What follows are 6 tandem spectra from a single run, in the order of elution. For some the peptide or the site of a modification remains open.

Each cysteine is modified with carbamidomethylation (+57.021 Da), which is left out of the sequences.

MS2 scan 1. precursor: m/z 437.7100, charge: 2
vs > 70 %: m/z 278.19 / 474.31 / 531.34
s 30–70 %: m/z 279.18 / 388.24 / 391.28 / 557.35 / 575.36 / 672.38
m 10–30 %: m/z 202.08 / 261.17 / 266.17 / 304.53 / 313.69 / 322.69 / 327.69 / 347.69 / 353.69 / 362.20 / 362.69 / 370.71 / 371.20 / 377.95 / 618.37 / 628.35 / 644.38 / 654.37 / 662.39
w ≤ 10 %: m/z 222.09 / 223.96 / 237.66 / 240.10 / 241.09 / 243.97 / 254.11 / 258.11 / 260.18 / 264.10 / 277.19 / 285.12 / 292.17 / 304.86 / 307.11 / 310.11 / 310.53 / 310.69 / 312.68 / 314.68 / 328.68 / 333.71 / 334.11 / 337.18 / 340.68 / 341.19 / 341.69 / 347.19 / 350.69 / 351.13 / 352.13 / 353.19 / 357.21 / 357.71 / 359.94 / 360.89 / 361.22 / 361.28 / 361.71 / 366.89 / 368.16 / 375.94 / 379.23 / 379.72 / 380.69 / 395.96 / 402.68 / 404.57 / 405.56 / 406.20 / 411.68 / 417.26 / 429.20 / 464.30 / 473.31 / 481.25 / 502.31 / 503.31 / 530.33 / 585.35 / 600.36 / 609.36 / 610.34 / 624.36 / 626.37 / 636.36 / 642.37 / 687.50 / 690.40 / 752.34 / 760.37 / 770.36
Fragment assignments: {"278.19": "y2 +PR[Label:13C(6)]", "391.28": "y3 +L", "760.37": "y6 +STT[Phospho]", "380.69": "y6++", "202.08": "b2 +NS", "260.18": "y2-H2O", "261.17": "y2-NH3", "474.31": "y4-H3PO4", "237.66": "y4-H3PO4++", "575.36": "y5-H3PO4", "662.39": "y6-H3PO4", "285.12": "b3-H2O", "429.20": "prec-NH3++"}
Proposed peptides:
1. NSTT[Phospho]LPR[Label:13C(6)], fairly confident

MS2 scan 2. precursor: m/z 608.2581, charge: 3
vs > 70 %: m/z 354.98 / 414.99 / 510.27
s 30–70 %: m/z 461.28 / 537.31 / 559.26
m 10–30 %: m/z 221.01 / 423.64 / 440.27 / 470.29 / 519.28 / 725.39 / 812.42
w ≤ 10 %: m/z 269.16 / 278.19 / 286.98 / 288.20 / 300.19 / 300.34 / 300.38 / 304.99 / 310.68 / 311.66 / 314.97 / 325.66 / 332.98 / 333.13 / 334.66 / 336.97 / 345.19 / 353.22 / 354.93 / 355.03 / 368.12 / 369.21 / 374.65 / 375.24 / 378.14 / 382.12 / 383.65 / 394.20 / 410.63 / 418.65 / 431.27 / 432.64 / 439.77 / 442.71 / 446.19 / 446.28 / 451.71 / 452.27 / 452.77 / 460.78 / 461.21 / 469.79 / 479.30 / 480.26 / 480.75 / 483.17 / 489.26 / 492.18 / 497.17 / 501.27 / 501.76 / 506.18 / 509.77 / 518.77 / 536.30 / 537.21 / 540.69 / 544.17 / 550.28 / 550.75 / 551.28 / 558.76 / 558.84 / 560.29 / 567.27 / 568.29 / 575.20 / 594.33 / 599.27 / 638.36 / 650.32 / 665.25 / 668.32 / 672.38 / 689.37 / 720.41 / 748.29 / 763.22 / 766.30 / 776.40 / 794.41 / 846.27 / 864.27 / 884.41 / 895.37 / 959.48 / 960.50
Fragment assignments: {"353.22": "y3 +ATR[Label:13C(6)]", "537.31": "y5 +PS", "269.16": "y5++", "638.36": "y6 +T", "725.39": "y7 +S", "812.42": "y8 +S", "959.48": "y9 +F", "480.26": "y9++", "300.19": "b2 +R[Label:13C(6)]H", "763.22": "b5 +S[Phospho]S[Phospho]E", "382.12": "b5++", "864.27": "b6 +T", "432.64": "b6++", "506.18": "b7++ +F", "310.68": "y6-H2O++", "794.41": "y8-H2O", "369.21": "b3-H3PO4", "665.25": "b5-H3PO4", "333.13": "b5-H3PO4++", "766.30": "b6-H3PO4", "846.27": "b6-H2O", "383.65": "b6-H3PO4++", "423.64": "b6-H2O++", "497.17": "b7-H2O++", "540.69": "b8-H2O++"}
Proposed peptides:
1. R[Label:13C(6)]HS[Phospho]S[Phospho]ETFSSTPSATR[Label:13C(6)], confident

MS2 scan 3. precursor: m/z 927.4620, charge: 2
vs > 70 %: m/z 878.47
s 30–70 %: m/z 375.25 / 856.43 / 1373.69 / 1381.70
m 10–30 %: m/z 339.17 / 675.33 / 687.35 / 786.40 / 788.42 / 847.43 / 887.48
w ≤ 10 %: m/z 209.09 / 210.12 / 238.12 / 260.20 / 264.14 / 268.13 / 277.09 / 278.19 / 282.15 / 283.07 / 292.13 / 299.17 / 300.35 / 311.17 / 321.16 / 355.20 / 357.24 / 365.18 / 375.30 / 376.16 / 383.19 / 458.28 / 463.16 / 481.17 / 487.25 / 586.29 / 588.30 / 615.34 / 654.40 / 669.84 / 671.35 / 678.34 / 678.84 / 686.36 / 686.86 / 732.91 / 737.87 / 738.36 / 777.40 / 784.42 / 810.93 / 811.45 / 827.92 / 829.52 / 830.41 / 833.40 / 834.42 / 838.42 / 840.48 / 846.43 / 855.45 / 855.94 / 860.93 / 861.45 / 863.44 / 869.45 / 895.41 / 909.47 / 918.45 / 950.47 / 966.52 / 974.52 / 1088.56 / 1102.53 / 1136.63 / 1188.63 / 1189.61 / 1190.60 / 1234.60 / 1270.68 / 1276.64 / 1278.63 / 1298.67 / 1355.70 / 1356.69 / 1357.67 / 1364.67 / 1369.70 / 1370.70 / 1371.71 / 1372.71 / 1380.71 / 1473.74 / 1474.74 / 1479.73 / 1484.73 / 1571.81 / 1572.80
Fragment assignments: {"278.19": "y2 +PR[Label:13C(6)]", "375.25": "y3 +P", "292.13": "b2 +YQ", "1102.53": "b10", "1298.67": "b12 +PV", "357.24": "y3-H2O", "458.28": "y4-H3PO4", "654.40": "y6-H3PO4", "732.91": "y14-H3PO4++", "1381.70": "b13-H3PO4", "264.14": "a2", "878.47": "prec-H3PO4++", "918.45": "prec-H2O++"}
Proposed peptides:
1. YQYGGLNSGR[Label:13C(6)]PVT[Phospho]PPR[Label:13C(6)], leaning

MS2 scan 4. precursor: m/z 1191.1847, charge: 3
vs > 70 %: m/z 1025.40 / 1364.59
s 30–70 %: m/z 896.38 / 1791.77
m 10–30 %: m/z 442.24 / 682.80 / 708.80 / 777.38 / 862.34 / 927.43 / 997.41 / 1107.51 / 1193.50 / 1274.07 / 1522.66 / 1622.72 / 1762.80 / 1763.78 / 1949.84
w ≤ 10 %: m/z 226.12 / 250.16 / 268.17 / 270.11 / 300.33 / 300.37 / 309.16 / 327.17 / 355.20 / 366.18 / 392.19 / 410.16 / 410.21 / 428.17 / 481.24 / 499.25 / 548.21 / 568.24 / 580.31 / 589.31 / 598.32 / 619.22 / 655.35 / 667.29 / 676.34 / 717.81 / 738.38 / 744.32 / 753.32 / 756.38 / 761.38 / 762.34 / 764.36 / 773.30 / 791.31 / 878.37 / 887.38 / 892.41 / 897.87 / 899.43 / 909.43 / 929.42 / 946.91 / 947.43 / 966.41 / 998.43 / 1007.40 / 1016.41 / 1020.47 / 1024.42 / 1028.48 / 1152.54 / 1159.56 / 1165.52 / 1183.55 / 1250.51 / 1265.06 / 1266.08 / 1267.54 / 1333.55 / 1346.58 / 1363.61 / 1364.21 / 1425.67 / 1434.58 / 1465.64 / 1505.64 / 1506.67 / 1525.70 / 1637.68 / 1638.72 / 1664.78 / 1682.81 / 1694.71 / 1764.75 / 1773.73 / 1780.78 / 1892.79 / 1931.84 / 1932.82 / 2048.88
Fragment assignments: none made
Proposed peptides: none found

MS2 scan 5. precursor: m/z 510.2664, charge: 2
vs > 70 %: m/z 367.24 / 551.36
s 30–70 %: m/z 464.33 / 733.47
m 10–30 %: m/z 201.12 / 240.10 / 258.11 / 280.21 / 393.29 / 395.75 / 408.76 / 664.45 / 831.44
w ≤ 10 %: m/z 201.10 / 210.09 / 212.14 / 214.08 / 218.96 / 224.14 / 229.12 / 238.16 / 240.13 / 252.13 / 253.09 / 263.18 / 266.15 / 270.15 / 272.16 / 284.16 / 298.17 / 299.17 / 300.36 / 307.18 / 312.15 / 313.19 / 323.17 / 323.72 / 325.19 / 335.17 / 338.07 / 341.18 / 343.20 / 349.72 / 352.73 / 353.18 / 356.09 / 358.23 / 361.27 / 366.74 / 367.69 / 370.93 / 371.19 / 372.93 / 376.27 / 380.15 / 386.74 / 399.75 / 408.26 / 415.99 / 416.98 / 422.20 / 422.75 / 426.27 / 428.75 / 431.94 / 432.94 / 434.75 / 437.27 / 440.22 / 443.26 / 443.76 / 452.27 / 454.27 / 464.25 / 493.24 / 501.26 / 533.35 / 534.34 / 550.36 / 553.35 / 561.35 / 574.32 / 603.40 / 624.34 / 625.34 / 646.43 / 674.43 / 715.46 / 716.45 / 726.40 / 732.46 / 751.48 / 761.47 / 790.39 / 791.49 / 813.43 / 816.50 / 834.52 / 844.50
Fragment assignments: {"280.21": "y2 +VR[Label:13C(6)]", "393.29": "y3 +L", "464.33": "y4 +A", "551.36": "y5 +S", "664.45": "y6 +L", "831.44": "y7 +S[Phospho]", "356.09": "b3 +STS[Phospho]", "263.18": "y2-NH3", "376.27": "y3-NH3", "533.35": "y5-H2O", "534.34": "y5-NH3", "646.43": "y6-H2O", "323.72": "y6-H2O++", "733.47": "y7-H3PO4", "813.43": "y7-H2O", "367.24": "y7-H3PO4++", "834.52": "y8-H3PO4", "258.11": "b3-H3PO4", "338.07": "b3-H2O", "371.19": "b4-H3PO4", "501.26": "prec-H2O++", "201.12": "internal LS", "272.16": "internal LSA"}
Proposed peptides:
1. STS[Phospho]LSALVR[Label:13C(6)], fairly confident

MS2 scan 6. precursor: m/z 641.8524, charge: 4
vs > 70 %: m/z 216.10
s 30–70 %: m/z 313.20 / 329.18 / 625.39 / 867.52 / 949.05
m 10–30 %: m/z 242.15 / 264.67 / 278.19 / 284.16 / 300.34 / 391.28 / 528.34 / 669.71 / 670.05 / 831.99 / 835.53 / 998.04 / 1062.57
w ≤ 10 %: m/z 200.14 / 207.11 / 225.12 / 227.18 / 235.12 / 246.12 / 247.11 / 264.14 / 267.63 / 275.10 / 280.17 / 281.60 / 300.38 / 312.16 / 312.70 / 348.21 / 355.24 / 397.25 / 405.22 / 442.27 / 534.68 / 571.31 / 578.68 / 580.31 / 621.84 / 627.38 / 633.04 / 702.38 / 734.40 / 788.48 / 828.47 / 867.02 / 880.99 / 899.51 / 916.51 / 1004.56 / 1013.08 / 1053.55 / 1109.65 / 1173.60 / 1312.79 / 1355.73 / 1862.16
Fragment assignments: {"278.19": "y2 +PR[Label:13C(6)]", "391.28": "y3 +I", "528.34": "y4 +H", "264.67": "y4++", "625.39": "y5 +P", "313.20": "y5++", "835.53": "y7 +PI", "880.99": "y15++", "916.51": "y16++ +A", "998.04": "y17++ +Y", "216.10": "b2 +TN", "329.18": "b3 +I", "442.27": "b4 +L", "1312.79": "y12-H3PO4", "788.48": "y14-H3PO4++", "828.47": "y14-H2O++", "831.99": "y15-H3PO4++", "867.52": "y16-H3PO4++", "949.05": "y17-H3PO4++", "1013.08": "y18-H3PO4++", "1053.55": "y18-NH3++", "312.16": "b3-NH3", "227.18": "internal IL", "235.12": "internal PH", "242.15": "internal LQ", "348.21": "internal IPH", "355.24": "internal ILQ"}
Proposed peptides:
1. TNILQYASTR[Label:13C(6)]PPTLS[Phospho]PIPHIPR[Label:13C(6)], fairly confident
2. TNILQYASTR[Label:13C(6)]PPT[Phospho]LSPIPHIPR[Label:13C(6)], doubtful

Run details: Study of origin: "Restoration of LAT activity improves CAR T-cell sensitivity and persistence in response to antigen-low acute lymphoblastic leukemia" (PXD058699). The material is from Homo sapiens. SDS/TCEP lysis, SP3 digestion with Lys-C/trypsin, TiO2 then Fe-NTA phosphopeptide enrichment, high-pH C18 fractionation into 12 concatenated fractions; SILAC (light/medium/heavy) analysed on Q Exactive HF-X. Recorded for this sample: strain: Jurkat (CD22BBz CAR clone) co-incubated with NALM6; material: cells; time: 15 min co-incubation; extract: phosphopeptides (TiO2 and Fe-NTA enrichment); fraction: high pH fraction 11. Protein digestion was performed with trypsin. Fragmentation was carried out by HCD, with Q Exactive HF-X as the instrument.